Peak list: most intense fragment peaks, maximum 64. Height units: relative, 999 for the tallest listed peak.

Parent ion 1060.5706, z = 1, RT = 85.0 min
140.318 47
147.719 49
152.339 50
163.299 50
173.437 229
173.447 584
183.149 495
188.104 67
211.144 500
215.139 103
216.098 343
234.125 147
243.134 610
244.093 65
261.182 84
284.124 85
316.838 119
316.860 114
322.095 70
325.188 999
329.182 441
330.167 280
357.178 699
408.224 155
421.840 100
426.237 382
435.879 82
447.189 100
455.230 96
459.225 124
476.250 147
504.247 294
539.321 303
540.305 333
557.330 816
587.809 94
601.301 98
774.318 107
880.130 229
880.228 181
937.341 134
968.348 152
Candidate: LENFPLNTI
Match probability: 98%
Also possible: none
Modifications: none
Source protein: Epidermal growth factor receptor kinase substrate 8 (EPS8, Q12929)
Protein positions: 125-133
Measured neutral mass: 1059.563 Da
Stretches of unproven order: L1-E2, L6-I9
Peaks accounted for:
ion	m/z
a_2	215.14
b_2	243.13
internal PLN	325.19
a_3	329.18
b_3	357.18
internal PLNT	426.24
a_4	476.25
b_4	504.25
y_5-H2O	539.32
y_5-NH3	540.31
y_5	557.33
b_5	601.30

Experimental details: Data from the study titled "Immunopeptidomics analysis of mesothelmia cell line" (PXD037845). The sample material stems from Homo sapiens. No protease was added before measurement. The spectra were recorded on Orbitrap Fusion.